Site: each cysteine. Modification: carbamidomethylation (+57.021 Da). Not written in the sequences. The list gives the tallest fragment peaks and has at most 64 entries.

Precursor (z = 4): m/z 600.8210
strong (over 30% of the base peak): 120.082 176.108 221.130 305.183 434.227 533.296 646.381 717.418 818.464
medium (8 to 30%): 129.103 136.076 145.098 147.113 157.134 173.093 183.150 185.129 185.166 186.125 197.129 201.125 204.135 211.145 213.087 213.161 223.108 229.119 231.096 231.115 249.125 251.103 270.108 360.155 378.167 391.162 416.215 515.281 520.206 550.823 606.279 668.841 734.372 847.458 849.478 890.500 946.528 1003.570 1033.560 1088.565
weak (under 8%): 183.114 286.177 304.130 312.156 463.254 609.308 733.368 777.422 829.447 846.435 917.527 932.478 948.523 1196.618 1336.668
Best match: FTEIDKLVSYGTEVTAIVETGK
Confidence: confident, 99%
Other contenders: none
Formula: C108H174N24O37 | Mass error: +3.2 ppm | Explained intensity: 85% | Bond coverage: 17 of 21 | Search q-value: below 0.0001 | Observed mass: 2399.255 Da | Residues the ladder does not order: F1-T2, I4-D5, G11-E13
Peaks accounted for: Imm-F 120.082, y1-H2O 129.103, Imm-Y 136.076, TA-CO internal 145.098, y1 147.113, AI-CO internal 157.134, TA internal 173.093, VT-H2O internal 183.114, AI internal 185.129, LV-CO internal 185.166, y2-H2O 186.125, VT internal 201.125, y2 204.135, TE-H2O internal 213.087, LV internal 213.161, a2 221.130, SY-CO internal 223.108, ID internal 229.119, TE internal 231.096, b2-H2O 231.115, b2 249.125, SY internal 251.103, TAI internal 286.177, y3 305.183, b3-H2O 360.155, b3 378.167, y4-H2O 416.215, y4 434.227, LVSY internal 463.254, y5-H2O 515.281, y5 533.296, b5 606.279, y6 646.381, b12-H2O(2+) 668.841, y7 717.418, b13-H2O(2+) 733.368, b6 734.372, y8 818.464, b7-H2O 829.447, b7 847.458, y9 917.527, b8 946.528, b9 1033.560, b10 1196.618, b12-H2O 1336.668

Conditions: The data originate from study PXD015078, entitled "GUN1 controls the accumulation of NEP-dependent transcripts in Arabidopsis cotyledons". Biological source: Arabidopsis thaliana. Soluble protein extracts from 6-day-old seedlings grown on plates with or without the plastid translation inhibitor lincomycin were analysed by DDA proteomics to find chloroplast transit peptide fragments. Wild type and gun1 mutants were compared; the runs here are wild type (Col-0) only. Sample conditions: strain: Col-0; genotype: wild type; material: seedlings (cotyledons); treatment: none (no lincomycin); time: 6 days after sowing; extract: soluble protein fraction. Enzyme used for proteolysis: trypsin. The mass spectrometer was Q Exactive.